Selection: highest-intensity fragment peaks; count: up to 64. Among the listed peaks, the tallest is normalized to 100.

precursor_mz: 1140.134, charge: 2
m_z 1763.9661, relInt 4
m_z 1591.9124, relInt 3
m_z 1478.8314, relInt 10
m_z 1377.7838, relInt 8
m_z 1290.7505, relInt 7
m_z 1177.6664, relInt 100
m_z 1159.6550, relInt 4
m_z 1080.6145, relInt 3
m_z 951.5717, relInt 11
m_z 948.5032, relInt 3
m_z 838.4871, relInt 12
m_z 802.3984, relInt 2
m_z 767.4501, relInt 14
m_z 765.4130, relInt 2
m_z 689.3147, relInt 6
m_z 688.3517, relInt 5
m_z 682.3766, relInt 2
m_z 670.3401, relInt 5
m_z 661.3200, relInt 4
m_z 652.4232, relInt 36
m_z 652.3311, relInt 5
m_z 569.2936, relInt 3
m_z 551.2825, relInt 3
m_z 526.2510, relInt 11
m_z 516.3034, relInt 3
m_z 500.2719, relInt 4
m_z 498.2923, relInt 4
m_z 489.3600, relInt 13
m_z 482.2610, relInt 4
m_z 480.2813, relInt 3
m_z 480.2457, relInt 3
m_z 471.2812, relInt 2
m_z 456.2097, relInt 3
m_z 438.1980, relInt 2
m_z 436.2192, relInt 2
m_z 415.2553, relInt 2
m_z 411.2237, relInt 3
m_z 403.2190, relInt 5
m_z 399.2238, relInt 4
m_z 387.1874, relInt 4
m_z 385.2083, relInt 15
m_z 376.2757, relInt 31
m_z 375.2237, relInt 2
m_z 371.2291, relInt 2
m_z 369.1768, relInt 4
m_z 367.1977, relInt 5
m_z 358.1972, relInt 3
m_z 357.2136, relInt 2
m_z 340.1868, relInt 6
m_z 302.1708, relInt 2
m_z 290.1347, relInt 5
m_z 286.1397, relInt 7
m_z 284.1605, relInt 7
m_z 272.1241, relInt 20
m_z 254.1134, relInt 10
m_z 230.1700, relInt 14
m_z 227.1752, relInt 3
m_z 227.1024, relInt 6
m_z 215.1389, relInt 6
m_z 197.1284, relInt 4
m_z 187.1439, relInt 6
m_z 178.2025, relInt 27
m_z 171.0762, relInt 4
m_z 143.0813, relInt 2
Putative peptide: TSTILGDITSIPELADYIK[TMT6plex] (0.99)
Theoretical neutral mass: 2278.2511 Da; Bonds covered: 15 of 18; Neutral mass: 2278.253 Da
Peak labels:
1177.6664: y(8)
652.4232: y(3)
376.2757: y(1)
272.1241: b(3)-H2O
385.2083: b(4)-H2O
767.4501: y(4)
230.1700: cleaved tag
489.3600: y(2)
838.4871: y(5)
951.5717: y(6)
526.2510: int(PELAD)
1478.8314: y(11)
1377.7838: y(10)
284.1605: int(STI-H2O)
1290.7505: y(9)
286.1397: int(LGD)
689.3147: int(PELADY)
227.1024: int(PE)
187.1439: int(TI-CO)
340.1868: int(IPE)
215.1389: int(TI)
403.2190: b(4)
290.1347: b(3)
688.3517: b(7)
670.3401: b(7)-H2O
197.1284: int(TI-H2O)
399.2238: int(ILGD)
387.1874: int(GDIT)
171.0762: b(2)-H2O
1763.9661: y(14)
498.2923: b(5)-H2O
1159.6550: y(8)-H2O
1080.6145: y(7)
516.3034: b(5)
411.2237: int(PELA)
1591.9124: y(12)
227.1752: int(IL)
375.2237: a(4)
302.1708: int(STI)
415.2553: int(STIL)

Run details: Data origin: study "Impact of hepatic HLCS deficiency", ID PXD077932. The sample was obtained from Mus musculus. Sample conditions: run type: fraction series; material: liver; genotype: Hlcs floxed; time: 24 h fasted; tmt mix: eGFP-injected control and iCre-injected Hlcs liver knockout; fraction: 4. Protease used: trypsin. Instrument used: Orbitrap Fusion Lumos. Fragmentation used: HCD.